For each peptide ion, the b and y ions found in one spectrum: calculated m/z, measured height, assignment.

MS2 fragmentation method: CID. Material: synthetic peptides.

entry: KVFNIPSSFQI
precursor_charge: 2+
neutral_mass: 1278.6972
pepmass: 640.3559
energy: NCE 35
Mz: [260.160,375.239,407.229,489.282,494.261,510.779,574.809,581.293,602.366,678.346,699.419,786.451,791.430,873.483,905.473,1020.551,1052.541,1148.610]
relInt: [0.03,0.03,0.02,0.02,0.01,0.02,0.40,0.02,1.00,0.92,0.02,0.03,0.05,0.05,0.03,0.12,0.02,0.02]
label: ["y2","b3","y3","b4","y4","b9²⁺","b10²⁺","y5","b5","y6","b6","b7","y7","b8","y8","b9","y9","b10"]

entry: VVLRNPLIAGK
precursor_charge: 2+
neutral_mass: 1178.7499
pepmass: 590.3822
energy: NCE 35
Mz: [199.144,204.134,275.171,340.216,388.255,396.758,453.300,468.329,488.819,491.314,501.340,517.329,540.848,582.372,598.392,679.425,712.435,792.509,868.536,905.593,976.630,981.620,1033.652]
relInt: [0.03,0.22,0.51,0.05,0.23,0.07,0.07,0.10,0.04,0.17,0.02,0.03,0.09,0.20,0.07,0.02,0.07,0.45,0.04,1.00,0.61,0.08,0.30]
label: ["b2","y2","y3","b6²⁺","y4","b7²⁺","b8²⁺","b4","b9²⁺","y9²⁺","y5","b10²⁺","y10²⁺","b5","y6","b6","y7","b7","y8","b8","b9","y9","b10"]

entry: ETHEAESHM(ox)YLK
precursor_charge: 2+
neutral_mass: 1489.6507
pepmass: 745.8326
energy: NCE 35
Mz: [231.098,260.197,368.156,423.260,462.218,497.199,534.706,562.258,568.236,570.296,616.238,630.788,672.780,681.311,697.279,707.354,794.387,921.370,923.429,994.466,1068.405,1123.509,1231.468,1260.568,1344.552]
relInt: [0.03,0.03,0.12,0.06,0.05,0.12,0.09,0.14,0.19,0.22,0.41,1.00,0.33,0.38,0.48,0.59,0.39,0.14,0.30,0.31,0.06,0.23,0.08,0.08,0.14]
label: ["b2","y2","b3","y3","y7²⁺","b4","b9²⁺","y9²⁺","b5","y4","b10²⁺","y10²⁺","b11²⁺","y11²⁺","b6","y5","y6","b8","y7","y8","b9","y9","b10","y10","b11"]

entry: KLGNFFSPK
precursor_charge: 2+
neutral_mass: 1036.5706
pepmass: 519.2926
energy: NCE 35
Mz: [242.186,244.166,299.208,313.171,331.198,397.713,413.251,446.240,455.245,478.266,560.319,625.334,707.388,739.377,794.420,796.399,891.472,909.483]
relInt: [0.06,0.21,0.01,0.02,0.13,0.01,0.01,0.02,0.03,0.07,0.02,0.08,0.07,0.05,0.32,1.00,0.08,0.98]
label: ["b2","y2","b3","y5²⁺","y3","b7²⁺","b4","b8²⁺","y8²⁺","y4","b5","y5","b6","y6","b7","y7","b8","y8"]

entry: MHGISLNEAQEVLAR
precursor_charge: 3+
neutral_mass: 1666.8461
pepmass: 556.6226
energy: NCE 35
Mz: [175.119,246.156,269.107,326.128,358.208,359.240,377.189,393.727,439.212,441.711,458.309,477.229,515.270,526.244,541.258,587.351,605.780,615.328,639.328,655.314,671.870,700.381,711.856,715.410,747.375,753.371,768.910,786.447,882.414,915.489,953.451,1081.510]
relInt: [0.11,0.25,0.06,0.08,0.17,0.61,0.06,0.19,0.08,0.36,0.69,0.67,0.25,0.08,1.00,0.78,0.69,0.08,0.33,0.67,0.17,0.08,0.50,0.97,0.14,0.19,0.06,0.31,0.17,0.06,0.14,0.06]
label: ["y1","y2","b2","b3","y6²⁺","y3","b7²⁺","y7²⁺","b4","b8²⁺","y4","b9²⁺","y9²⁺","b5","b10²⁺","y5","b11²⁺","y11²⁺","b6","b12²⁺","y12²⁺","y13²⁺","b13²⁺","y6","b14²⁺","b7","y14²⁺","y7","b8","y8","b9","b10"]